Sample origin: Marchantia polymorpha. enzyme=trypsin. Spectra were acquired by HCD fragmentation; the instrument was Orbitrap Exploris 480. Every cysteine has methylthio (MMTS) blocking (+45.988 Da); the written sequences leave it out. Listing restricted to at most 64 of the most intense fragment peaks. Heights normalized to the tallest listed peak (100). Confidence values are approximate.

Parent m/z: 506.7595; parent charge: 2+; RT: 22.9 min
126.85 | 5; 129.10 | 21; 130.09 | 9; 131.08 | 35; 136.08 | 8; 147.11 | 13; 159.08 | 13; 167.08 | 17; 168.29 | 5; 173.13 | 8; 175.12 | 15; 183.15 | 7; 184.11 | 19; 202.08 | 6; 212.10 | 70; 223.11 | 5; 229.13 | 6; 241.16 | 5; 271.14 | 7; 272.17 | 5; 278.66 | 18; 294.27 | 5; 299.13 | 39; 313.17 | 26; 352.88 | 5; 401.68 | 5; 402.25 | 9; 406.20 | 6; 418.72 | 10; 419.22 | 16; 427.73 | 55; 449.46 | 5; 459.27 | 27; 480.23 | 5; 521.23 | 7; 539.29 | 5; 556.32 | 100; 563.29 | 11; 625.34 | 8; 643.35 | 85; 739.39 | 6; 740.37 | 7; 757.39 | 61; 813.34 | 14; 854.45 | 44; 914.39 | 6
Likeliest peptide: SAPNSPGGVAR
Confidence: near certain
Alternatives: n/a
Molecular formula: C41H69N15O15; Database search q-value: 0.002; From protein: LysM domain-containing protein (AXG93_4448s1050, A0A176VD03); Residues: 234-244; Residues whose order the peaks leave open: S1-A2, G8-A10
Assignments: 131.08 a(2) | 159.08 b(2) | 175.12 y(1) | 184.11 PN-CO internal | 202.08 NS internal | 212.10 PN internal | 229.13 y(2)-NH3 | 278.66 y(6)++ | 299.13 PNS internal | 313.17 y(7)-H2O++ | 402.25 y(4) | 418.72 y(9)-H2O++ | 419.22 y(9)-NH3++ | 427.73 y(9)++ | 459.27 y(5) | 539.29 y(6)-NH3 | 556.32 y(6) | 625.34 y(7)-H2O | 643.35 y(7) | 739.39 y(8)-H2O | 740.37 y(8)-NH3 | 757.39 y(8) | 854.45 y(9)